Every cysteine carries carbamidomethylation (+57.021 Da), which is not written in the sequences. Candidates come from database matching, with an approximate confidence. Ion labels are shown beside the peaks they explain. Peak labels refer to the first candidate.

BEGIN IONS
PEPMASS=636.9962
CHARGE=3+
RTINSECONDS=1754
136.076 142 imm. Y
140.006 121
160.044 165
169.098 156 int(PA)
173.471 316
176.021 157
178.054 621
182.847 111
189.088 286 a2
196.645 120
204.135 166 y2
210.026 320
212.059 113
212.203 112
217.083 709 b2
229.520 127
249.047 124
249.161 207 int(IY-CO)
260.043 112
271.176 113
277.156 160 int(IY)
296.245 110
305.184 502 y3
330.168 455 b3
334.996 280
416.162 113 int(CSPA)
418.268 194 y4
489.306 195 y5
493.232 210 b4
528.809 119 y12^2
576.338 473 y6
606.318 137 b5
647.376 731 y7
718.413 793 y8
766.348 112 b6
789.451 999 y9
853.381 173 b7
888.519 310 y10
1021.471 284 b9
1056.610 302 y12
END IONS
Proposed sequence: SEIYLCSPAVAAASAITGK (99%)
Modifications: only the fixed ones | Theoretical neutral mass: 1907.9663 Da | Precursor mass error: +0.3 ppm | Cleavages seen: 15 of 18 | From protein: 3-isopropylmalate dehydratase large subunit (leuC, Q1Q122) | Residues: 401-419 | Protein's organism: Kuenenia stuttgartiensis | Order not fixed by the main ion series: S1-E2, P8-A9, G18-K19

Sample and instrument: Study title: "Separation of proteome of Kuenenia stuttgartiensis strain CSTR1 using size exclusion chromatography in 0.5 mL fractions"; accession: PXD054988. The sample comes from Candidatus Kuenenia stuttgartensis. Sample conditions: run type: fraction series; strain: CSTR1; material: cell extract; extract: size exclusion fraction F18 (0.5 mL); fraction: F18. Proteolysis was carried out with trypsin. Note that the data were acquired on Orbitrap Fusion with HCD fragmentation.